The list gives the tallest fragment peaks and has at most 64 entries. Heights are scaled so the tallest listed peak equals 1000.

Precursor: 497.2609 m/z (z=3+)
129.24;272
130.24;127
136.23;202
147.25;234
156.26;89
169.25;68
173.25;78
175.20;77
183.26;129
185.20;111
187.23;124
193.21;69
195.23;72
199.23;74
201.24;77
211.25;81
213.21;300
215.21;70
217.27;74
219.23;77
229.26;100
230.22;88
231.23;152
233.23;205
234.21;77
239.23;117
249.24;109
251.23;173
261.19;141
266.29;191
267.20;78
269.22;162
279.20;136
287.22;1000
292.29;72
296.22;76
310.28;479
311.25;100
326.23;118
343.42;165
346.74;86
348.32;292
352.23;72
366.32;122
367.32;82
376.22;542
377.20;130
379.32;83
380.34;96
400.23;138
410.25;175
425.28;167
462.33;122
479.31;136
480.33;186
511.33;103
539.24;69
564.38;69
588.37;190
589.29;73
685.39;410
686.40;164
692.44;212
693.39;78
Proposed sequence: KHTLPDLPYDYK (prob. 0.99)
Modifications: none | Precursor mass error: -0.3 ppm | Bonds covered: 8 of 11 | Protein: Superoxide dismutase (410082, A0A7M6UW24) | Organism: Apis mellifera | Residues whose order the peaks leave open: K1-H2, T3-L4, P5-D6
Marked peaks: 147.25 y1+; 310.28 y2+; 425.28 y3+; 213.21 y3++; 588.37 y4+; 685.39 y5+; 343.42 y5++; 266.29 b2+; 480.33 b4+; 692.44 b6+; 346.74 b6++; 292.29 y2-H2O+; 249.24 b2-NH3+; 462.33 b4-H2O+; 136.23 imm(Y); 589.29 y4+ isotope; 686.40 y5+ isotope; 693.39 b6+ isotope

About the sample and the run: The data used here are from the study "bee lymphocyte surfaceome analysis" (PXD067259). Sample source (organism): Apis mellifera. Conditions of this sample: material: hemocytes; extract: cell-surface tryptic shaving peptides. Digestion protease: trypsin. MS/MS on Orbitrap Exploris 240, fragmentation by HCD. Low-resolution MS/MS; allow 0.5 m/z on fragment masses.